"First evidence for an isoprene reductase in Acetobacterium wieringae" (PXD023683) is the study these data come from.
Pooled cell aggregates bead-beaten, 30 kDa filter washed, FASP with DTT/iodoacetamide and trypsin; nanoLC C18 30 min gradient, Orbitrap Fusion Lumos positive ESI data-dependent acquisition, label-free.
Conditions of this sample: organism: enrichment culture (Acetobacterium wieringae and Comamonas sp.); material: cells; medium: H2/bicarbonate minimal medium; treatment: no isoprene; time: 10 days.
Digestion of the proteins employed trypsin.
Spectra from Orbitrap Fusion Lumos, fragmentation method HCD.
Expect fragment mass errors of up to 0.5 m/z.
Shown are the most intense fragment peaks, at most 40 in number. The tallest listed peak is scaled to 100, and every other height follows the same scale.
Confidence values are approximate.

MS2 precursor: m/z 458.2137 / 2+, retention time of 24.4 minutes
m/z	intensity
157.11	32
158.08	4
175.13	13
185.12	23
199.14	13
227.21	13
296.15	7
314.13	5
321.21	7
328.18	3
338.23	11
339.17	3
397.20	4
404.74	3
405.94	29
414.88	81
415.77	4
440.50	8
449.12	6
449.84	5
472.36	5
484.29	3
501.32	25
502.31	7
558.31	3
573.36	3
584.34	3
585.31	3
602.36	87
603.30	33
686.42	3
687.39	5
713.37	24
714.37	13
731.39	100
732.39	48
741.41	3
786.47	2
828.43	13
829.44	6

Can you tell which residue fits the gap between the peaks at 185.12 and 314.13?
Observed 129.01, residue mass 129.04, matched to glutamate (E).

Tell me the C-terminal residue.
R = arginine.

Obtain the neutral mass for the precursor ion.
A neutral mass of 914.413 Da follows from (m/z − 1.00728) × 2.

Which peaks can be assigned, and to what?
  175.13 y1 +R
  338.23 y2 +Y
  501.32 y3 +Y
  602.36 y4 +T
  731.39 y5 +E
  828.43 y6 +P
  414.88 y6^2
  185.12 b2 +SP
  314.13 b3 +E
  741.41 b6 +TYY
  321.21 y2-NH3
  484.29 y3-NH3
  584.34 y4-H2O
  405.94 y6-H2O^2
  296.15 b3-H2O
  397.20 b4-H2O
  157.11 a2
  713.37 y5-H2O or a6
  502.31 y3 isotope
  603.30 y4 isotope
  732.39 y5 isotope
  829.44 y6 isotope

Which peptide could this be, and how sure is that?
SPETYYR
Confidence in the match: 99%